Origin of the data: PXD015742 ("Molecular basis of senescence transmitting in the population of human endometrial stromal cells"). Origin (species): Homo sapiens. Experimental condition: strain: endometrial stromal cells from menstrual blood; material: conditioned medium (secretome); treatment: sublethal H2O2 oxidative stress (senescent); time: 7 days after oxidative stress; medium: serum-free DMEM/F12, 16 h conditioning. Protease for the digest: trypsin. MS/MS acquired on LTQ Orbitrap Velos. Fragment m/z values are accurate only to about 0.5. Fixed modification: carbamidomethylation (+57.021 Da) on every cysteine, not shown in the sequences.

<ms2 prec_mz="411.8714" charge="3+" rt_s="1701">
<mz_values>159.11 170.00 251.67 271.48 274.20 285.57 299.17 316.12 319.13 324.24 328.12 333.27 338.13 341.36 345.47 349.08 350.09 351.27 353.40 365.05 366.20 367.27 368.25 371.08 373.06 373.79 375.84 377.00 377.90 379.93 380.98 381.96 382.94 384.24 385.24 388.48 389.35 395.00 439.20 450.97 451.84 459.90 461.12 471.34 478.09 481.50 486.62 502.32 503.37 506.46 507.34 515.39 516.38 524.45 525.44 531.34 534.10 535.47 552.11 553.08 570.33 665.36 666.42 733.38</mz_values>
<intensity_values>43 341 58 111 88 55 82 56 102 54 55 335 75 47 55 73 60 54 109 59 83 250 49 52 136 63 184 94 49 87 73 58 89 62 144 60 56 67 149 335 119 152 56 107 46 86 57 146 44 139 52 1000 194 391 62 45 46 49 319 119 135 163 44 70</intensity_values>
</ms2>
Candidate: KGQVALCQGCL [possible, 50%]; alternatively WEQTHLTYR [unlikely, 30%]; alternatively other [unlikely, 20%]
Peak annotations, assuming the first: b_10^2+ at 552.11; a_4 at 385.24; y_2-H2O at 274.20; b_6^2+ at 299.17; y_3 at 349.08